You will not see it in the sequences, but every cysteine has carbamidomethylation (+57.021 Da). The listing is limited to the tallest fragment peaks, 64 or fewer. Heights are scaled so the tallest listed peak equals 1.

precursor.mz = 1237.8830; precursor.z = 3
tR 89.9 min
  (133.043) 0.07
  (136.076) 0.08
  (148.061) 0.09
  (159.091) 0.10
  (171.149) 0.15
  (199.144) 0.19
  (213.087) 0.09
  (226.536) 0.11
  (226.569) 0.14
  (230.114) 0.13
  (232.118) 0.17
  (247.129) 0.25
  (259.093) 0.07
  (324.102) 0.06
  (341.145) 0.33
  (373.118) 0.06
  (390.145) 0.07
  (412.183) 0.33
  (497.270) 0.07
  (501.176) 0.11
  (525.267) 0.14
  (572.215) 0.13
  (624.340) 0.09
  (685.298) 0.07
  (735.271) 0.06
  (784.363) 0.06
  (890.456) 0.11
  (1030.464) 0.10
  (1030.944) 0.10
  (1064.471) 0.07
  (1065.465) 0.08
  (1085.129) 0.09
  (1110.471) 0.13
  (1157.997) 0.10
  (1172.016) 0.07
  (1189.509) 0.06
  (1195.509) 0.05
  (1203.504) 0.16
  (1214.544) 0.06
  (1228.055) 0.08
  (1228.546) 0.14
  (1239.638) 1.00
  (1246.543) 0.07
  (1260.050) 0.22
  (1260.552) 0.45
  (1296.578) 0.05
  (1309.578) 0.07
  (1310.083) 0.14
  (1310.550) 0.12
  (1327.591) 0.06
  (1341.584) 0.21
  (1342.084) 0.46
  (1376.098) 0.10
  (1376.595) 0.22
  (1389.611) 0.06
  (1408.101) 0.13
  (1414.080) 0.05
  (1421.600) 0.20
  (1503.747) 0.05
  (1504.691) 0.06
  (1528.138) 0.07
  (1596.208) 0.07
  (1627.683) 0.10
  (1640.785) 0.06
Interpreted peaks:
- y1, 148.061
- y2, 247.129
- b7, 890.456
- b17²⁺, 1110.471
- b18²⁺, 1203.504
- b19²⁺, 1260.050
- b20²⁺, 1341.584
- b21²⁺, 1421.600
- imm(C(cam)), 133.043
- imm(Y), 136.076
- imm(W), 159.091
- b19²⁺ 13C, 1260.552
- b20²⁺ 13C, 1342.084
Assignment: VM(ox)RPVYQPENCIHCMQCWLYCPDQAIVVE [85%]
Chemical formula: C160H243N43O47S6
Intensity explained: 29%
Bond coverage: 8 of 28
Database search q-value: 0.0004
Neutral mass: 3710.627 Da
Specificity: one end was not made by the enzyme
Order not fixed by the main ion series: V1-Q7, P8-C17, P22-V27

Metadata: The sample was prepared from Fervidobacterium pennivorans DSM 9078. Proteins were proteolysed with trypsin. Instrument | Orbitrap Exploris 480.